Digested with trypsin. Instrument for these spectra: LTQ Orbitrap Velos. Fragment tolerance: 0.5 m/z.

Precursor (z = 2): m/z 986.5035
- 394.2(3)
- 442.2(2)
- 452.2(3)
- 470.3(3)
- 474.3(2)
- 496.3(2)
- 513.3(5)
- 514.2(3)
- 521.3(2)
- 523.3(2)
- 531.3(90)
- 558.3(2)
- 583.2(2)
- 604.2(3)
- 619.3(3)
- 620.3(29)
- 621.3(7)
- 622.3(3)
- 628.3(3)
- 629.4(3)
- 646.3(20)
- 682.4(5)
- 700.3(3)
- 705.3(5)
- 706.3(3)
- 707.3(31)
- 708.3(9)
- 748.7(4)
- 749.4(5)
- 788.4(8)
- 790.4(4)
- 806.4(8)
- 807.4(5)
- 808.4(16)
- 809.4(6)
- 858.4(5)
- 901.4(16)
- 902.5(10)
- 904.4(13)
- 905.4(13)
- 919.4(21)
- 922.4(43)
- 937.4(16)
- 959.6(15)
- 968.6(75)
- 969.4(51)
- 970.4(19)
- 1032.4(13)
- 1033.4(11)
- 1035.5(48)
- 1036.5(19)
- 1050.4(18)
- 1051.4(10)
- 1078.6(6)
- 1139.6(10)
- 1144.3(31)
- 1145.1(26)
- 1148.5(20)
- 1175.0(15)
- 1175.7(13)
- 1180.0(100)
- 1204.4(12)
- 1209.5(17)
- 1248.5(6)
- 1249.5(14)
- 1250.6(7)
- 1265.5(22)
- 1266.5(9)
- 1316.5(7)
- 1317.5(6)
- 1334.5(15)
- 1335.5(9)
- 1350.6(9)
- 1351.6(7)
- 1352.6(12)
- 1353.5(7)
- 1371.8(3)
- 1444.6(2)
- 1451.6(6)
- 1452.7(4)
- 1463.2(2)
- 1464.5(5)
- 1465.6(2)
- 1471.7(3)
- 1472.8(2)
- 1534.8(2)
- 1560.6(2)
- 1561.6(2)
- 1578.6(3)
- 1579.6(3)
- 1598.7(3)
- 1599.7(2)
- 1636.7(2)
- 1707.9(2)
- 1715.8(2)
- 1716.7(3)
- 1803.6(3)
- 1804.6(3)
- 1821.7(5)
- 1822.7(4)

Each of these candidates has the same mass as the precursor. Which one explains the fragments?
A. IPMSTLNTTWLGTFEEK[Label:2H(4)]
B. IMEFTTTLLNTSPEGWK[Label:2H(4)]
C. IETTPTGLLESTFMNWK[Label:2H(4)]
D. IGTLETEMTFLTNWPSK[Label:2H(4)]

B (IMEFTTTLLNTSPEGWK[Label:2H(4)]). Matched b and y ions by option: 4 for A, 20 for B, 3 for C and 5 for D.

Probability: 0.99
Marked peaks: y9 at 1035.5; y8 at 922.4; y6 at 707.3; y5 at 620.3; b11 at 1265.5; b8-H2O at 919.4; y10 at 1148.5; y9 M+1 at 1036.5; b9 at 1050.4; b8 at 937.4; y7 at 808.4; y11 at 1249.5; y8-NH3 at 905.4; b9-H2O at 1032.4; y8-H2O at 904.4; b12 at 1352.6; b9-H2O M+1 at 1033.4; b9 M+1 at 1051.4; y12 at 1350.6; y6 M+1 at 708.3; b11 M+1 at 1266.5; b7-H2O at 806.4; y5 M+1 at 621.3; y12 M+1 at 1351.6; b12 M+1 at 1353.5; y11 M+1 at 1250.6; b11-NH3 at 1248.5; y13 at 1451.6; y7 M+1 at 809.4; b6-H2O at 705.3; b7-H2O M+1 at 807.4; y7-H2O at 790.4; y13 M+1 at 1452.7; b5-H2O at 604.2; y3 at 394.2; y14 at 1598.7; y14 M+1 at 1599.7; b14-H2O at 1560.6; b4 at 521.3; b14-H2O M+1 at 1561.6